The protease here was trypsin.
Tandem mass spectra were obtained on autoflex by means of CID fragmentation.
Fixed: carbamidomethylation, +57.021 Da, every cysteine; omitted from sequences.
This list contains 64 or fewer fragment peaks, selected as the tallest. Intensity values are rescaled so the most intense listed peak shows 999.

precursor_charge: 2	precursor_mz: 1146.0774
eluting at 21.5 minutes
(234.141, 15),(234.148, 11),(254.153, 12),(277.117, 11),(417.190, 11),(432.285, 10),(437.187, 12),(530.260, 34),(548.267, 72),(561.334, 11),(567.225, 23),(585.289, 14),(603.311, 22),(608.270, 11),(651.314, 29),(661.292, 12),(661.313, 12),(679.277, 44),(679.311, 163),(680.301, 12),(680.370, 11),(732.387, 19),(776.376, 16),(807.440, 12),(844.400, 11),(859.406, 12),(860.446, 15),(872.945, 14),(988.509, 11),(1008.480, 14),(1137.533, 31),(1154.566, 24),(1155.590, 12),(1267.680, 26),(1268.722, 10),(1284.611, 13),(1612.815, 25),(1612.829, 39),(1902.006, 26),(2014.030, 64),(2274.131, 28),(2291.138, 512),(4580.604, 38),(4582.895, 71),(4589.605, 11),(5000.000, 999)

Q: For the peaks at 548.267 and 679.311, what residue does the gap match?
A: Gap of 131.044 observed, consistent with residue mass 131.040 for methionine (M).

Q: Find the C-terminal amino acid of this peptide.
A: K, lysine.

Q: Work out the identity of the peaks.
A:
y2: 234.15
y4: 432.29
y5: 561.33
y7: 732.39
y8: 860.45
y10: 1154.57
y11: 1267.68
y14: 1612.83
b2: 277.12
b5: 548.27
b6: 679.31
b7: 776.38
b11: 1284.61
b5-H2O: 530.26
b6-H2O: 661.29
b8-H2O: 859.41
a6: 651.31
precursor: 2291.14

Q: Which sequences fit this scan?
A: FEISAMPTFLFFQNGEVVSK (very high, 99%)

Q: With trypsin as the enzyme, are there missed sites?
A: No site was missed.

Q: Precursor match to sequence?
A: The computed m/z is 1146.0745; the error is therefore +2.6 ppm.